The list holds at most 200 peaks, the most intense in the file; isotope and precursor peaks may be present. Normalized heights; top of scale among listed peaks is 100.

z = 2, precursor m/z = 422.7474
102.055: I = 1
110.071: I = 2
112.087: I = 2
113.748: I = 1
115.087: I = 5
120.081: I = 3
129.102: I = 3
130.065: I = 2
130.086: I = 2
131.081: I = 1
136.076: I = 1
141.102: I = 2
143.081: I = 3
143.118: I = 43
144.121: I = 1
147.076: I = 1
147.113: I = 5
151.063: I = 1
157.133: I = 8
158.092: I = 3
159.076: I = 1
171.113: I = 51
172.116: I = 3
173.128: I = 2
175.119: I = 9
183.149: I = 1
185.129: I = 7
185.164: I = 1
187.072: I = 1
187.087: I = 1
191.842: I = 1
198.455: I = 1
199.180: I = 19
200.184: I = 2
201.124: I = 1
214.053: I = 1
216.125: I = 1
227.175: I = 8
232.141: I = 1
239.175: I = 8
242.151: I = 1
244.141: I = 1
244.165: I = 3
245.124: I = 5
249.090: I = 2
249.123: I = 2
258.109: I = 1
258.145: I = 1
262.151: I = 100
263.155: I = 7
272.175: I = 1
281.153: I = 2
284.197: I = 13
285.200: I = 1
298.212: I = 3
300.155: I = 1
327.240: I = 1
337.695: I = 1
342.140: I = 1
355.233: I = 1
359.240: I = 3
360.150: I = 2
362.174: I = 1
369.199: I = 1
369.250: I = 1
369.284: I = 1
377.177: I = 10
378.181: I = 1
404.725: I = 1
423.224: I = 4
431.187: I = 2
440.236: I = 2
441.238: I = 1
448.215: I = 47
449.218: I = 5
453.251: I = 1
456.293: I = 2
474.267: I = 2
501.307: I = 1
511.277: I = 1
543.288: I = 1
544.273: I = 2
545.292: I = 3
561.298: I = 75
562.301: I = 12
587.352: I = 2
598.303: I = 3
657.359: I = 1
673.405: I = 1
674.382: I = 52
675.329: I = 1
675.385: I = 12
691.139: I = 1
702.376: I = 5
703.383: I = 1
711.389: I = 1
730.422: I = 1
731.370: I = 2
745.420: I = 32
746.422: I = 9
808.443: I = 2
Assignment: VAILADSR
How sure: 0.99
Modifications: none
Elemental formula: C36H65N11O12
Theoretical neutral mass: 843.4814 Da
Precursor mass error: -1.4 ppm
Share of listed intensity explained: 84%
Backbone bonds with an ion: 7 of 7
From protein: ESX-3 secretion system protein EccD3 (eccD3, P9WNQ3)
Location: 11-18
Measured neutral mass: 843.480 Da
Peaks accounted for:
112.087  Imm-R-NH3
143.118  a2
144.121  a2 isotope
157.133  internal AI-CO
158.092  y1-NH3
159.076  internal AD-CO
171.113  b2
172.116  b2 isotope
175.119  y1
185.129  internal AI
187.072  internal AD
199.180  internal IL-CO
200.184  internal IL-CO isotope
227.175  internal IL
244.141  y2-H2O
245.124  y2-NH3
262.151  y2
263.155  y2 isotope
281.153  y5^2
284.197  b3
285.200  b3 isotope
298.212  internal AIL
300.155  internal LAD
337.695  y6^2
360.150  y3-NH3
369.250  internal AILA
377.177  y3
378.181  y3 isotope
431.187  y4-NH3
448.215  y4
449.218  y4 isotope
543.288  y5-H2O
544.273  y5-NH3
561.298  y5
562.301  y5 isotope
657.359  y6-NH3
674.382  y6
675.385  y6 isotope
745.420  y7
746.422  y7 isotope
Probably co-isolated: TM(ox)IPPLSAAGHR (3+, m/z 422.89): b2 249.090, b3 362.174, y3 369.199, y4 440.236, y5 511.277, y6 598.303, y7 711.389, y8 808.443

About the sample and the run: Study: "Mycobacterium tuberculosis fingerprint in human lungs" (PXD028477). The study's record names Homo sapiens and Mycobacterium tuberculosis H37Rv. Experimental condition: material: exhaled breath condensate; extract: total protein, trypsin digest. The peptides result from digestion with trypsin. Instrument of acquisition: Q Exactive HF-X.